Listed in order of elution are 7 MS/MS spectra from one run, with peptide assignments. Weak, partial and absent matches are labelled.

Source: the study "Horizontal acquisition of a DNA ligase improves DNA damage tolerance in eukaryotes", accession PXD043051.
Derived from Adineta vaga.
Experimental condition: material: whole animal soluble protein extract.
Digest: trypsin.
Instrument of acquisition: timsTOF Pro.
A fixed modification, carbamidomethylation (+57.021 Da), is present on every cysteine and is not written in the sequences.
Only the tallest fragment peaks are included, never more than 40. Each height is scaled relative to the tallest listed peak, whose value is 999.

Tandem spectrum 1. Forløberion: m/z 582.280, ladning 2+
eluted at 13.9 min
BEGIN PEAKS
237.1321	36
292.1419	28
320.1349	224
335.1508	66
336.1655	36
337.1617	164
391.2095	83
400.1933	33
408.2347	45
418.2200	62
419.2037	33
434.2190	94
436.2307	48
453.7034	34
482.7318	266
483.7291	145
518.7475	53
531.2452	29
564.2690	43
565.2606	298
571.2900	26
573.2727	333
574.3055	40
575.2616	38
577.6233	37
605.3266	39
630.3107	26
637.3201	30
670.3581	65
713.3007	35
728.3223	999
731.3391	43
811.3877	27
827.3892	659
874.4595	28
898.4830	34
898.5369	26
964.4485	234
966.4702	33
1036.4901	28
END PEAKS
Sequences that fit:
- QAHVYMVCR (99%)
Calculated monoisotopic mass: 1162.5376 Da
Bonds covered: 6 of 8
Peak assignments:
ion	m/z
y2+	335.1508
y3+	434.2190
y4+	565.2606
y5+	728.3223
y6+	827.3892
y7+	964.4485
y7++	482.7318
b3+	337.1617
b4+	436.2307
b3-NH3+	320.1349
b4-H2O+	418.2200
b4-NH3+	419.2037
b6-NH3+	713.3007
b7-H2O+	811.3877
a4+	408.2347
prec-H2O++	573.2727

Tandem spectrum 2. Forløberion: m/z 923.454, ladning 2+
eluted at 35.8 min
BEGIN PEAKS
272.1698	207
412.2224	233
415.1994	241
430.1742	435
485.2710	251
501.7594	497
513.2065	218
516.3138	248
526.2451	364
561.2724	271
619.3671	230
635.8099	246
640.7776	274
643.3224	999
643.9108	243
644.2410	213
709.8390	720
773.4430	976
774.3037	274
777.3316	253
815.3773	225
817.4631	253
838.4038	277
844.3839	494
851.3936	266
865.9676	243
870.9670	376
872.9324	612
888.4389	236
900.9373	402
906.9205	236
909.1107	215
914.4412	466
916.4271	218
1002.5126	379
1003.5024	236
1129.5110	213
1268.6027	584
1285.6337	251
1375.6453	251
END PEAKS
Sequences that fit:
- ISQTMPADNEMISRPR (60%)
Peak assignments:
ion	m/z
y2+	272.1698
y8+	1002.5126
y8++	501.7594
y11+	1285.6337
y11++	643.3224
b5+	561.2724
b8+	844.3839
y11-NH3+	1268.6027
b4-H2O+	412.2224
prec-H2O++	914.4412

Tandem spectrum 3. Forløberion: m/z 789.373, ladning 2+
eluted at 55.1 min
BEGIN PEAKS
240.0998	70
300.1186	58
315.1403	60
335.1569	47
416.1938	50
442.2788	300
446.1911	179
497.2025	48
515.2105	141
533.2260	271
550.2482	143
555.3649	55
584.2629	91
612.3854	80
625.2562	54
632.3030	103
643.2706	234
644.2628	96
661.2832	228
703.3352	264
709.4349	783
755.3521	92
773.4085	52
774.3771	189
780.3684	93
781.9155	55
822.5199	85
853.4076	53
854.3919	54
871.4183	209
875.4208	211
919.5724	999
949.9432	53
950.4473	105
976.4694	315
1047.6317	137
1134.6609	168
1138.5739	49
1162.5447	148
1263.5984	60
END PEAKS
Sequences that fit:
- GWTTWTAAAVDNER (90%)
Calculated monoisotopic mass: 1576.7270 Da
Bonds covered: 4 of 13
Peak assignments:
ion	m/z
y4+	533.2260
y5+	632.3030
y6+	703.3352
y7+	774.3771
b8+	875.4208
prec-H2O++	780.3684

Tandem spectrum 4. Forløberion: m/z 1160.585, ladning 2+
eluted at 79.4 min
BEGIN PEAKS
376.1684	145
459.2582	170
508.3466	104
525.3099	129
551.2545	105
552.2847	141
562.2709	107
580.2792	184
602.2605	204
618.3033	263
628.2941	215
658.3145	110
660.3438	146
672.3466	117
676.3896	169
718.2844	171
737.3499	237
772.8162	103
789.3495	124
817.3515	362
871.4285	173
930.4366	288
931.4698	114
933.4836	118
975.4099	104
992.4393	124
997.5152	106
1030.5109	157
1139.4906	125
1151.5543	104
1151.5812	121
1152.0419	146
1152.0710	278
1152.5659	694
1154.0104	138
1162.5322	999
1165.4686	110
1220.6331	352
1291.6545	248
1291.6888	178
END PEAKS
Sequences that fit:
- VLDNCNTIVASSLEQTTWLR (90%)
Calculated monoisotopic mass: 2319.1529 Da
Bonds covered: 7 of 19
Peak assignments:
ion	m/z
y5+	676.3896
y7+	933.4836
y10+	1220.6331
y11+	1291.6545
b5+	602.2605
b7+	817.3515
b8+	930.4366
y16-NH3++	931.4698
prec-H2O++	1151.5812
prec-NH3++	1152.0710
prec-NH3++ isotope	1152.5659

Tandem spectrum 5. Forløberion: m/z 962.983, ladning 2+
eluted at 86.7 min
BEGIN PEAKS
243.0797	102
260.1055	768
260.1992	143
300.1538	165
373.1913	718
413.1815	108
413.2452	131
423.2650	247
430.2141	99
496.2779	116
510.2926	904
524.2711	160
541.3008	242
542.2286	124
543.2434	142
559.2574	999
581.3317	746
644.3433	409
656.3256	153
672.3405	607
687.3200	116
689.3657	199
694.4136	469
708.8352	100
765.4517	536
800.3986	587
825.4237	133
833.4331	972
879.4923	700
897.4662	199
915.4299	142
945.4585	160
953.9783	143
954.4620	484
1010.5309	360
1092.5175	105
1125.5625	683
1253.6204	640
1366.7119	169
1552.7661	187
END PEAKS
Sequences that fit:
- MQIGELQDMNALASYLK (99%)
Calculated monoisotopic mass: 1923.9434 Da
Bonds covered: 15 of 16
Peak assignments:
ion	m/z
y2+	260.1992
y3+	423.2650
y4+	510.2926
y5+	581.3317
y6+	694.4136
y7+	765.4517
y8+	879.4923
y9+	1010.5309
y10+	1125.5625
y11+	1253.6204
y12+	1366.7119
y14+	1552.7661
y15++	833.4331
y16++	897.4662
b2+	260.1055
b3+	373.1913
b4+	430.2141
b5+	559.2574
b6+	672.3405
b7+	800.3986
b8+	915.4299
b2-NH3+	243.0797
b4-NH3+	413.1815
b5-NH3+	542.2286
a6+	644.3433
prec-H2O++	953.9783
prec-NH3++	954.4620
int IGE	300.1538

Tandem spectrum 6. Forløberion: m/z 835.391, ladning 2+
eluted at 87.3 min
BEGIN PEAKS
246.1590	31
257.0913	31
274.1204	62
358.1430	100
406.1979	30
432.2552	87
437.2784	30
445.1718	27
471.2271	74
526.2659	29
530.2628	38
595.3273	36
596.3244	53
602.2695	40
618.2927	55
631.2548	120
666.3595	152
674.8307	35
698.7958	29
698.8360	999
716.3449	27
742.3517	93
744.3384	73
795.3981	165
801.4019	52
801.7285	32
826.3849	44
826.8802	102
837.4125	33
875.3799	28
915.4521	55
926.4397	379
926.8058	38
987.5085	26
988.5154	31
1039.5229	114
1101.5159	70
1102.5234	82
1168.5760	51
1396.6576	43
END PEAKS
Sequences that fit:
- WSPMEIMEAYSVAR (99%)
Calculated monoisotopic mass: 1668.7640 Da
Bonds covered: 10 of 13
Peak assignments:
ion	m/z
y2+	246.1590
y4+	432.2552
y5+	595.3273
y6+	666.3595
y7+	795.3981
y8+	926.4397
y9+	1039.5229
y10+	1168.5760
y12+	1396.6576
y12++	698.8360
y13++	742.3517
b2+	274.1204
b5+	631.2548
b6+	744.3384
b7+	875.3799
a6+	716.3449
prec-H2O++	826.3849
prec-NH3++	826.8802
int PME	358.1430
int PMEI	471.2271
int PMEIM	602.2695

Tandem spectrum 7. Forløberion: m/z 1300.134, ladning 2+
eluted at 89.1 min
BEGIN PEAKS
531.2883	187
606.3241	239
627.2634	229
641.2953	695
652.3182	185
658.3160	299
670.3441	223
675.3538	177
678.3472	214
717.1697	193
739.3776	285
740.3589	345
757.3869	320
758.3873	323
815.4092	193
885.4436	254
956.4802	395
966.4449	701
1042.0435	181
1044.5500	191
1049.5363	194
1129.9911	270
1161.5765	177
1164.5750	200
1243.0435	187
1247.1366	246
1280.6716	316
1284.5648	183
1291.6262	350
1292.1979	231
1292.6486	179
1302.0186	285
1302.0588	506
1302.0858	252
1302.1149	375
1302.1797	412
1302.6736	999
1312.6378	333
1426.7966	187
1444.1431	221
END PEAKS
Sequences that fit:
- IGNTGSQVGAANFAFVVCQSIEMAK (90%)
Calculated monoisotopic mass: 2598.2570 Da
Bonds covered: 7 of 24
Peak assignments:
ion	m/z
y6+	678.3472
y8+	966.4449
y10+	1164.5750
b7+	658.3160
b8+	757.3869
b10+	885.4436
b11+	956.4802
b7-NH3+	641.2953
b8-H2O+	739.3776
b8-NH3+	740.3589
prec-NH3++	1291.6262